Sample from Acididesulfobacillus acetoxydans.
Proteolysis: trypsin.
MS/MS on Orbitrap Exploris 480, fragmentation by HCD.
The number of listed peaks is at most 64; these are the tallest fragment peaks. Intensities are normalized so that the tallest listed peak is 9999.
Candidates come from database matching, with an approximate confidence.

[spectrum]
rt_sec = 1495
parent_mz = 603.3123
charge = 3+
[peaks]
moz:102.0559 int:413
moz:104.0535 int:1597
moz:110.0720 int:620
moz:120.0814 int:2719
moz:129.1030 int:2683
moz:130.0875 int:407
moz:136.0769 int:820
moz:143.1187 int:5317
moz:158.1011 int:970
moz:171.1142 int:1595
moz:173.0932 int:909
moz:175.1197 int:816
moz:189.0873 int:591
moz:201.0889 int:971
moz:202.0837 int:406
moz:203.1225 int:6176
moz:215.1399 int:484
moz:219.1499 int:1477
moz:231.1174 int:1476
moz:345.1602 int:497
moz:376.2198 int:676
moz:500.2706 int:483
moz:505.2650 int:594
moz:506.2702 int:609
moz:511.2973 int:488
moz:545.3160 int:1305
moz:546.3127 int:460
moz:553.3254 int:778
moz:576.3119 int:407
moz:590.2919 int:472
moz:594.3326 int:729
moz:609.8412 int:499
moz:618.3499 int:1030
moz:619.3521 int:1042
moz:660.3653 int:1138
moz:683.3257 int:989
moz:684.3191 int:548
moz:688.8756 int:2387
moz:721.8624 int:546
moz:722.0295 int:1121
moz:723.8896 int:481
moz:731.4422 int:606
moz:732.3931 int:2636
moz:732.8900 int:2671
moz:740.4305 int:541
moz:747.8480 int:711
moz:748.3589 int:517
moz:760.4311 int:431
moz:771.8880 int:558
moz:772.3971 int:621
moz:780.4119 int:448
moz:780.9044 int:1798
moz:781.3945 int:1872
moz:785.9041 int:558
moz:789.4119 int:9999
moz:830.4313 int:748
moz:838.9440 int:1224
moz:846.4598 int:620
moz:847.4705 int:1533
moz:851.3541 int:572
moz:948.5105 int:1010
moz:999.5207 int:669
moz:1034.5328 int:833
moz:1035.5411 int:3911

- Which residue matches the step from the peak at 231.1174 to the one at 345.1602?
  A gap of 114.0428 fits asparagine (N), residue mass 114.0429.

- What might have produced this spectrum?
  MVNSGTEATMSALRLAR, 0.99

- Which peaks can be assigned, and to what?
  imm(E) = 102.0559, imm(M) = 104.0535, y1 = 175.1197, a2 = 203.1225, b2 = 231.1174, b3 = 345.1602, y10^2 = 545.3160, y11^2 = 609.8412, y12^2 = 660.3653, y13^2 = 688.8756, y14^2 = 732.3931, y14^2 isotope = 732.8900, y15-H2O^2 = 780.4119, y15-NH3^2 = 780.9044, y15^2 = 789.4119, y16-NH3^2 = 830.4313, y16^2 = 838.9440
Likely also present: GISTDILEASAK [z=2] - b2 = 171.1142, y4 = 376.2198, y5 = 505.2650, y6 = 618.3499, y8 = 846.4598